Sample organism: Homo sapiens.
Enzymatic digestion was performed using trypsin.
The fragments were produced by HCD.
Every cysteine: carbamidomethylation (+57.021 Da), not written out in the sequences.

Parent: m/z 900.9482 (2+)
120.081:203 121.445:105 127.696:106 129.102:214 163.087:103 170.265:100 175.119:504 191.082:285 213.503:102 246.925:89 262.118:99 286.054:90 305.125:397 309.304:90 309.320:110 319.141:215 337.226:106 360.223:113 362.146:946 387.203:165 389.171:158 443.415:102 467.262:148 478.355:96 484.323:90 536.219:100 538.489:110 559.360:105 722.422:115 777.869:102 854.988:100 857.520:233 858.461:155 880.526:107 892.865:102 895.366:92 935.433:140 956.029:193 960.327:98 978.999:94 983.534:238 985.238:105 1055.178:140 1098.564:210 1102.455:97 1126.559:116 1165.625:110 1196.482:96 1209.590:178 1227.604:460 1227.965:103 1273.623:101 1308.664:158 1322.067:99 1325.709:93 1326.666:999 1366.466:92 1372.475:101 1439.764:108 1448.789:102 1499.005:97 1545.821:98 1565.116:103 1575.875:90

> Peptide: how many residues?
Number of residues: 15.

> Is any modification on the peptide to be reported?
Yes, it has carbamylation on the N-terminus.

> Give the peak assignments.
175.12,y1
559.36,y5
722.42,y6
983.53,y8
1098.56,y9
1227.60,y10
1326.67,y11
1439.76,y12
191.08,b1
305.13,b2
362.15,b3
484.32,y4-18
1209.59,y10-18
1308.66,y11-18
163.09,a1
262.12,FN internal
120.08,imm F

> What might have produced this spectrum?
(carb)-FNGIVEDFNYGTLLR, 99%

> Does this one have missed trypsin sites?
None.

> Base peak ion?
The signal at m/z 1326.666 corresponds to y11, namely the last 11 residues (VEDFNYGTLLR), charge 1+.

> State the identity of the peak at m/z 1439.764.
m/z 1439.764 = y12; the last 12 residues (IVEDFNYGTLLR), charge 1+.

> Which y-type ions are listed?
y1, y5, y6, y8, y9, y10, y11 and y12.